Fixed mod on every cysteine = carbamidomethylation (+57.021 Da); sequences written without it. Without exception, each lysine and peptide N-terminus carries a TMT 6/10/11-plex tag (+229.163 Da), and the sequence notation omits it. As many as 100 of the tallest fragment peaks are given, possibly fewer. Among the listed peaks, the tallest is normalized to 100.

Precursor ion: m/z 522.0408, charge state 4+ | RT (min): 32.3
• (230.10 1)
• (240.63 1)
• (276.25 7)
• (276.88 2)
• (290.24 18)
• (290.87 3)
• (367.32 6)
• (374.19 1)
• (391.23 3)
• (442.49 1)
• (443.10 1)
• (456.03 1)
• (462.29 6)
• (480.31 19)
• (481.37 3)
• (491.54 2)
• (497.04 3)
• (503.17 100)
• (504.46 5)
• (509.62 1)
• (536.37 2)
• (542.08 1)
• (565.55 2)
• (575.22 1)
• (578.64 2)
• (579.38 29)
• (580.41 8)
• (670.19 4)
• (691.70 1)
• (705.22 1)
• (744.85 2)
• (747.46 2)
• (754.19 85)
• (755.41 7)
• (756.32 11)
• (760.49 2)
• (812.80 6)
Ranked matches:
#1 HIVPAQVHVN[Deamidated]GGALASER - high
#2 HIVPAQ[Deamidated]VHVNGGALASER - very low
Modified residues: deamidation on N10
Calculated mass: 2084.1330 Da
Precursor mass error: +0.5 ppm
Explained intensity: 80%
Bond coverage: 5 of 17
Protein: Tensin-1 (Tns1, E9Q0S6)
Position in protein: 650-667
Stretches of unproven order: P4-A13, L14-A15, S16-R18
Peak labels, assuming the first:
y(3) +SER 391.23
y(15)++ 754.19
y(15)+++ 503.17
b(1) +H 367.32
b(2) +I 480.31
b(3) +V 579.38
b(3)++ 290.24
b(13)++ 756.32
b(2) 13C 481.37
b(3) 13C 580.41

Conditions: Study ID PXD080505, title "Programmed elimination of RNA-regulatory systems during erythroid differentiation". Organisms in this study: Homo sapiens and Mus musculus. Recorded for this sample: material: sorted blood reticulocytes; method: TMT multiplexed, SPS-MS3 with FAIMS; fraction: BPRP fraction 03. The digest was prepared with trypsin. Tandem mass spectra were obtained by CID. Expect fragment mass errors of up to 0.5 m/z.